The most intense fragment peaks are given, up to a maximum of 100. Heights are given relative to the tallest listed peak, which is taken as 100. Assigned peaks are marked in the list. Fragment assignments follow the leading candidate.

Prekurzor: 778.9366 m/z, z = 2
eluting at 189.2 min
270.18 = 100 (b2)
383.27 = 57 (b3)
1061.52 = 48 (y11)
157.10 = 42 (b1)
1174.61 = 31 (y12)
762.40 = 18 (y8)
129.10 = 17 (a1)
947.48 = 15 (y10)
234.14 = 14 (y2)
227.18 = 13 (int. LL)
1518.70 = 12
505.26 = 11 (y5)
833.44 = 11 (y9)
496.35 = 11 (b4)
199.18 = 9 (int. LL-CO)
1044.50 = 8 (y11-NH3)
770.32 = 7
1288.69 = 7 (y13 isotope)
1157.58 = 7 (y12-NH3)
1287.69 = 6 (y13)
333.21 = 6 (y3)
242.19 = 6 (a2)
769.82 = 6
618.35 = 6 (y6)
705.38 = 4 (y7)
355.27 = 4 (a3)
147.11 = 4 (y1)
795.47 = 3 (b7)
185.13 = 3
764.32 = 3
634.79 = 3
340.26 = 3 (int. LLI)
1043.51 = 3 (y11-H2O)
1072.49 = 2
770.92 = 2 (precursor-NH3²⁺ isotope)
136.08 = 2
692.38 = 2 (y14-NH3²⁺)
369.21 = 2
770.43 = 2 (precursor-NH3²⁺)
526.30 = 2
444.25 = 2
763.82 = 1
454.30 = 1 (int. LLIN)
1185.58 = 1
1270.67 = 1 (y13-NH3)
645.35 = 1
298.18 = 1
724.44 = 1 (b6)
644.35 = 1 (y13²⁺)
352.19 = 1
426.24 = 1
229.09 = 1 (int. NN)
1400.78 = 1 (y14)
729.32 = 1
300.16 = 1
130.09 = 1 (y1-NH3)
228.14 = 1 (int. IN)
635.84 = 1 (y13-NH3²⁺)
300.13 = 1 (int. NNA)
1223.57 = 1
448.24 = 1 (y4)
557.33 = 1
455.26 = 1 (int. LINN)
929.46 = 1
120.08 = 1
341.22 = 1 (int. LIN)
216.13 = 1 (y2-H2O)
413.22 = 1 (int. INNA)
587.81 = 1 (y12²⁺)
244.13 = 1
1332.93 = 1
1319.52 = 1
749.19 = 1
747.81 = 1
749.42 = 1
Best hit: (+43.01)-LLLINNAGSLGDVSK
Conf.: very high
Lower-ranked matches: n/a
Formula: C67H117N19O23
Precursor error: +1.1 ppm
Share of listed intensity explained: 88%
Cleavages seen: 14 of 14
Source protein: Sepiapterin reductase (SPR, P35270)
Protein positions: 95-109
Organism: Homo sapiens
Precursor neutral mass: 1555.859 Da
Order not shown by the fragments: none

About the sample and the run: Sample origin: Homo sapiens. Sample details: material: cells; strain: 143B.TK- and its rho0 derivative (mixed); method: SILAC labelling, Q Exactive; silac mix: rho0 cells versus parental 143B.TK- cells. Proteins were subjected to digestion with trypsin. Fragmentation = HCD.